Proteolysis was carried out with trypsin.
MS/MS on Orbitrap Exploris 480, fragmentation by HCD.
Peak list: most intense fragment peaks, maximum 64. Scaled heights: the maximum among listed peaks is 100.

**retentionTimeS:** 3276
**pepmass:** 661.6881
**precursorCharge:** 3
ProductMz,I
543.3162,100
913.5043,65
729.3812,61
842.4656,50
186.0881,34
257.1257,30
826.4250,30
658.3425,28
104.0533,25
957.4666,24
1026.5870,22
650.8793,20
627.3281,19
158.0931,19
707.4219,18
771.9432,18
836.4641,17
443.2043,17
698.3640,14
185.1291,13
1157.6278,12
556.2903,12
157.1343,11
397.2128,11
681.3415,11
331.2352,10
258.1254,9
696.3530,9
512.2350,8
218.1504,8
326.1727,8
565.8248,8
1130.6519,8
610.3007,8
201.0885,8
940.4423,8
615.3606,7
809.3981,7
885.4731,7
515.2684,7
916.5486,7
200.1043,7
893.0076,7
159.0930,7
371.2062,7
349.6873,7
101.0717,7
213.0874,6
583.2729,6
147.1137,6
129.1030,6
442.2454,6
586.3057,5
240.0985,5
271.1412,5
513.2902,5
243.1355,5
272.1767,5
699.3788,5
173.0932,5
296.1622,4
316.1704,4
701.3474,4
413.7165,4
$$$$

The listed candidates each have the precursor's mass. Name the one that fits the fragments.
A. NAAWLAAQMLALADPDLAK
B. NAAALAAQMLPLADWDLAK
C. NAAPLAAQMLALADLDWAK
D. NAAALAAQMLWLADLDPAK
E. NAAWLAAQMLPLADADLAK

A, NAAWLAAQMLALADPDLAK.

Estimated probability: 99%
Peak identities: imm Q (101.0717) | imm M (104.0533) | y1-H2O (129.1030) | y1 (147.1137) | LA-CO internal (157.1343) | a2 (158.0931) | imm W (159.0930) | LA internal (185.1291) | b2 (186.0881) | AQ internal (200.1043) | DP internal (213.0874) | y2 (218.1504) | b3-NH3 (240.0985) | b3 (257.1257) | AW internal (258.1254) | AAQ internal (271.1412) | MLA internal (316.1704) | PDL internal (326.1727) | y3 (331.2352) | AWL internal (371.2062) | LADP internal (397.2128) | AAWL internal (442.2454) | b4 (443.2043) | y5 (543.3162) | b5 (556.2903) | b6-NH3 (610.3007) | b6 (627.3281) | y6 (658.3425) | b7-NH3 (681.3415) | b7 (698.3640) | y7 (729.3812) | b8-NH3 (809.3981) | b8 (826.4250) | y8 (842.4656) | y9 (913.5043) | b9-NH3 (940.4423) | b9 (957.4666) | y10 (1026.5870) | y11 (1157.6278)